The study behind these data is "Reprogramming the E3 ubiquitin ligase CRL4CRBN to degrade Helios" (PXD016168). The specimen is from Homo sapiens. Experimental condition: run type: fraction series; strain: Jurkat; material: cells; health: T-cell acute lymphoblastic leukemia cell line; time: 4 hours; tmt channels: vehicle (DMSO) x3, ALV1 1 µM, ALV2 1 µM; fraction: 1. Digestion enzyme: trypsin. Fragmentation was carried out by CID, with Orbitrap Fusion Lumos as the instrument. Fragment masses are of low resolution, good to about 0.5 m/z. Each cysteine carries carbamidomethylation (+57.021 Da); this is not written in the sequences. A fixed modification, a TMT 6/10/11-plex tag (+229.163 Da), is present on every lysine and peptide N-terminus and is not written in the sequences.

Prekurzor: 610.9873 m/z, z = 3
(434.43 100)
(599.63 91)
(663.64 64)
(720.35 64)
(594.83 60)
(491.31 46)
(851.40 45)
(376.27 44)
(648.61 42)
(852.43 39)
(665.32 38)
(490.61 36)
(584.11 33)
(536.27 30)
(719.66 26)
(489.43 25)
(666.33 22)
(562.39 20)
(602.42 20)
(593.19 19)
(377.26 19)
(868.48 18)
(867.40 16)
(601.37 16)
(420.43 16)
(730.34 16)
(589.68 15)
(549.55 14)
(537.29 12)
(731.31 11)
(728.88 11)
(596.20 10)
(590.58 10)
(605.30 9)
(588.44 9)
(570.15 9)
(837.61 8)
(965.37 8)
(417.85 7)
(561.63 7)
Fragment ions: y1 376.27, y2 536.27, y3 665.32, y4 851.40, b3 601.37, b4 730.34, b5 867.40, b5^2 434.43, b6^2 490.61, b7^2 584.11, b8^2 648.61, p-18^3 605.30, y2 iso1 537.29
Assignment: IEEEHLWECK (almost certain)
PTMs: only the fixed ones | Monoisotopic mass: 1829.9388 Da | Precursor error: +0.7 ppm | Intensity explained: 40% | Backbone bonds with an ion: 7 of 9 | Protein match: Zinc finger MYM-type protein 4 (ZMYM4, Q5VZL5) | Position in protein: 1360-1369 | Taxon: Homo sapiens | Precursor neutral mass: 1829.940 Da | Order taken from the database: I1-E3